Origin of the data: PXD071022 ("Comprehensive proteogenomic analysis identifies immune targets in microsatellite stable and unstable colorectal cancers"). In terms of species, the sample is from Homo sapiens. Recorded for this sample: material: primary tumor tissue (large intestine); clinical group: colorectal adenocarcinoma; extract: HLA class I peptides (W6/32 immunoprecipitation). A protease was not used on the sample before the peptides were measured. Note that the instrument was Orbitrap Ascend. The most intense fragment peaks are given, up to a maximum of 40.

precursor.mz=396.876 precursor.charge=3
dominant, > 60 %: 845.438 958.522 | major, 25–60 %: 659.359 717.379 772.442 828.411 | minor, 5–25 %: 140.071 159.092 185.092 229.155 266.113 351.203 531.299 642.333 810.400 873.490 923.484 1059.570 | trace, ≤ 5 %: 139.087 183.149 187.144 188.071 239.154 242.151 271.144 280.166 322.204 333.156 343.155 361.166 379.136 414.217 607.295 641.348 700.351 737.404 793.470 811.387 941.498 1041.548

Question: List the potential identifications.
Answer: ETLQARREW
P(correct): 99%

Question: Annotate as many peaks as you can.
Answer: 717.379 [y5], 845.438 [y6], 958.522 [y7], 1059.570 [y8], 700.351 [y5-NH3], 828.411 [y6-NH3], 414.217 [y6-H2O^2], 941.498 [y7-NH3], 1041.548 [y8-H2O], 242.151 [int LQ], 159.092 [Imm-W]

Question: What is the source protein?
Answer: LINE-1 retrotransposable element ORF1 protein (L1RE1, Q9UN81), residues 256 to 264.

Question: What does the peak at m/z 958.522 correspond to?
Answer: Identity of m/z 958.522: y7 - the last 7 residues (LQARREW), charge 1+.